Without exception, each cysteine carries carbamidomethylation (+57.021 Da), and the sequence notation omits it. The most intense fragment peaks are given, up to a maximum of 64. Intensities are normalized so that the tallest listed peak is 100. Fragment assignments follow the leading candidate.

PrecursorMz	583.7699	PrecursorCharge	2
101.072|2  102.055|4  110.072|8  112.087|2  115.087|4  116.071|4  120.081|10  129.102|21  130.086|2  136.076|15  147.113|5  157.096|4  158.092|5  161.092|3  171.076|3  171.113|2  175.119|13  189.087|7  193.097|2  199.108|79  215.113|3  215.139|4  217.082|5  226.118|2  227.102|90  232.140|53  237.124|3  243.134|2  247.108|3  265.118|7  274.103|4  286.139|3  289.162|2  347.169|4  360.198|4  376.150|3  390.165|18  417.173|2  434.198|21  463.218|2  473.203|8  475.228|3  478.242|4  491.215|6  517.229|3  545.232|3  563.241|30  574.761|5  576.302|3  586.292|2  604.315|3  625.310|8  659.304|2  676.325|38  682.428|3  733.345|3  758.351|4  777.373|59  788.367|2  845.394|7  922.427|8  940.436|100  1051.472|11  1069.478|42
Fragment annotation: {"y1 +R": 175.119, "y2 +G": 232.140, "y3 +D": 347.169, "y4 +S": 434.198, "y5 +E": 563.241, "y6 +L": 676.325, "y7 +T": 777.373, "y8 +Y": 940.436, "y9 +E": 1069.478, "b2 +PE": 227.102, "b3 +Y": 390.165, "b4 +T": 491.215, "b6 +LE": 733.345, "y1-17": 158.092, "y2-17": 215.113, "y4-17": 417.173, "y5-18": 545.232, "y6-17": 659.304, "y8-18": 922.427, "y9-18": 1051.472, "b4-18": 473.203, "b5-18": 586.292, "a2": 199.108, "a4": 463.218, "parent-18^2": 574.761, "internal-ES-28": 189.087, "internal-TL": 215.139, "internal-ES": 217.082, "internal-YT-28": 237.124, "internal-LE": 243.134, "internal-YT-18": 247.108, "internal-YT": 265.118, "E immonium": 102.055, "R-17 immonium": 112.087, "Y immonium": 136.076}
Shortlist:
- PEYTLESDGR 0.99
Modifications: none
Molecular formula: C49H75N13O20
Calculated monoisotopic mass: 1165.5251 Da
Mass error: +0.1 ppm
Matched intensity: 84%
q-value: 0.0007
From protein: Low-density lipoprotein receptor-related protein 2 (Lrp2, A2ARV4)
Protein positions: 1418-1427
Species: Mus musculus
Neutral mass: 1165.525 Da
Cleavage: one end was not made by the enzyme

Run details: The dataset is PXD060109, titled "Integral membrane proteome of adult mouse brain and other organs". Species: Mus musculus. Sample details: genotype: wild type; material: kidney; extract: integral membrane fraction (carbonate-extracted); time: adult. The sample was digested using trypsin.